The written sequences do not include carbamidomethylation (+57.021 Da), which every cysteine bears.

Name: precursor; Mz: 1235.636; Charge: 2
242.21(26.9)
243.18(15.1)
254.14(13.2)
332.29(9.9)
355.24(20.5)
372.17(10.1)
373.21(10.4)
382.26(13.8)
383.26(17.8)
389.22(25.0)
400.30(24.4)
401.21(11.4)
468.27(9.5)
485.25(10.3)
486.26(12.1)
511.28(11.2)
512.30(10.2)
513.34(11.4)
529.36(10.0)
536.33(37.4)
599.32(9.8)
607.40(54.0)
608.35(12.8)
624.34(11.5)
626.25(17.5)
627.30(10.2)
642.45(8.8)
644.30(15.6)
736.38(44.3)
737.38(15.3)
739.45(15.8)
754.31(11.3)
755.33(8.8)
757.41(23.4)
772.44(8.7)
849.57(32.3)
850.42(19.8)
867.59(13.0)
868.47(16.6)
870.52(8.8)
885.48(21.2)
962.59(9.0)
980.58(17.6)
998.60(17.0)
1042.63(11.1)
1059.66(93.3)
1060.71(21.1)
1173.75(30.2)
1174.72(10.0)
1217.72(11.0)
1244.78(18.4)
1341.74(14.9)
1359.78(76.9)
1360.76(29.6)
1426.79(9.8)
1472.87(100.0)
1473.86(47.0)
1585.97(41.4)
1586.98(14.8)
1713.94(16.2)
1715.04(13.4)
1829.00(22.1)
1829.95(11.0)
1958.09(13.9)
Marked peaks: y14 (1472.87), y10 (1059.66), y13 (1359.78), y6 (607.40), y14 isotope (1473.86), y7 (736.38), y15 (1585.97), y5 (536.33), y8 (849.57), y11 (1173.75), y13 isotope (1360.76), b2 (242.21), y4 (389.22), b4 (400.30), b7 (757.41), y17 (1829.00), b8 (885.48), y10 isotope (1060.71), y8 isotope (850.42), y12 (1244.78), b4-NH3 (383.26), b9-H2O (980.58), b9 (998.60), b8-NH3 (868.47), y16 (1713.94), b7-H2O (739.45), y7 isotope (737.38), y13-H2O (1341.74), y15 isotope (1586.98), y18 (1958.09), b4-H2O (382.26), y16 isotope (1715.04), b8-H2O (867.59), y6 isotope (608.35), b6-H2O (624.34), b5 (513.34), y10-NH3 (1042.63), y17 isotope (1829.95), y4-NH3 or a4 (372.17), y11 isotope (1174.72), y3 (332.29), y9 (962.59), b6 (642.45)
Candidate: IQGTLEDQIIS(+27.99)ANPLLEAFGNAK, probable, 90%
Molecular formula: C109H176N28O37
Theoretical neutral mass: 2469.2751 Da
Share of listed intensity explained: 82%
Backbone bonds with an ion: 18 of 22
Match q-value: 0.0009
Source protein: Myosin-2 (MYH2, Q9UKX2)
Location: 215-237
Protein's organism: Homo sapiens
Precursor neutral mass: 2469.257 Da

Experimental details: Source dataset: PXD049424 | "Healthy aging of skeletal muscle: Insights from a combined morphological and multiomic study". The sample material stems from Homo sapiens. Enzyme used for proteolysis: trypsin. Instrument and fragmentation method: Orbitrap Fusion Lumos, HCD. Fragment tolerance: 0.5 m/z.